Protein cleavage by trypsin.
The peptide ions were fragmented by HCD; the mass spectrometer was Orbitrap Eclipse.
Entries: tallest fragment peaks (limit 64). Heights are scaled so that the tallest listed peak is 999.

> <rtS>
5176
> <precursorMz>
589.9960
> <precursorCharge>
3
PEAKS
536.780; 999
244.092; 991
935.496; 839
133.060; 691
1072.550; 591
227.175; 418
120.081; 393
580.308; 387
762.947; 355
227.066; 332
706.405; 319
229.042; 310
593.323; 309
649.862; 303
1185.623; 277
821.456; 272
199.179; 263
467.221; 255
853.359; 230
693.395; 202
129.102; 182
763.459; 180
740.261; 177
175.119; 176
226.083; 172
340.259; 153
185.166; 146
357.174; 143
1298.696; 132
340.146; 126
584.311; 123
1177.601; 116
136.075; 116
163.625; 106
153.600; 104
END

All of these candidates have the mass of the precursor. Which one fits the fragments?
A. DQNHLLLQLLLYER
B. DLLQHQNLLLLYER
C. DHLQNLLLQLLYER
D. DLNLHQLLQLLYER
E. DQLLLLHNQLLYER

Answer E: DQLLLLHNQLLYER.

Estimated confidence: 0.99
Fragment annotation:
* 536.78 = y8 2+
* 244.09 = b2
* 935.50 = y7
* 1072.55 = y8
* 227.18 = LL internal
* 580.31 = y4
* 762.95 = y12 2+
* 227.07 = b2-NH3
* 706.41 = y11 2+
* 593.32 = y9 2+
* 649.86 = y10 2+
* 1185.62 = y9
* 821.46 = y6
* 199.18 = LL-CO internal
* 467.22 = y3
* 693.40 = y5
* 175.12 = y1
* 226.08 = b2-H2O
* 340.26 = LLL internal
* 357.17 = b3
* 340.15 = b3-NH3
* 584.31 = parent-NH3 3+
* 136.08 = imm(Y)